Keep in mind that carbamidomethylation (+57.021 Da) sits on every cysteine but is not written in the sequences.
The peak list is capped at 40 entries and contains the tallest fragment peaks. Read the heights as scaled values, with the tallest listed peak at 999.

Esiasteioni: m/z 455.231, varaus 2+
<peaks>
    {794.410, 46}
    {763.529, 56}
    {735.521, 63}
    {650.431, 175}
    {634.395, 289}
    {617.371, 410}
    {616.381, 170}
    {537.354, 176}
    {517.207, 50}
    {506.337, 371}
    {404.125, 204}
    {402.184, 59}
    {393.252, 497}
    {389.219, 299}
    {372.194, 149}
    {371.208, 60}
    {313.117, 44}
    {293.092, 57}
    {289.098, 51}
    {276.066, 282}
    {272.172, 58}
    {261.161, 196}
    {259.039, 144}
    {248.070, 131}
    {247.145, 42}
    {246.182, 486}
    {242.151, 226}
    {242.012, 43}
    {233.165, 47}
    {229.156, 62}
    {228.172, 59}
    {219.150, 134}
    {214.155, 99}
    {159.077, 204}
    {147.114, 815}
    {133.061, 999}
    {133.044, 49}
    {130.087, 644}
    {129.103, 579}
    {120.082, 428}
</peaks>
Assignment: DCQLFVK
Reliability: confident, 99%
Backbone bonds with an ion: 5 of 6 | Neutral mass: 908.447 Da | Order not fixed by the main ion series: D1-C2
Marked peaks: 120.08 immonium F, 129.10 y_1-H2O, 130.09 y_1-NH3, 133.04 immonium C(cam), 147.11 y_1, 214.16 int QL-CO, 219.15 int FV-CO, 228.17 y_2-H2O, 229.16 y_2-NH3, 233.17 int LF-CO, 242.15 int QL, 246.18 y_2, 247.15 int FV, 248.07 a_2, 261.16 int LF, 276.07 b_2, 289.10 int CQ, 389.22 int QLF, 393.25 y_3, 402.18 int CQL, 404.13 b_3, 506.34 y_4, 517.21 b_4, 617.37 y_5-NH3, 634.40 y_5

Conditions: Sample from Arabidopsis thaliana. Enzyme used for proteolysis: trypsin. Data were collected on Q Exactive.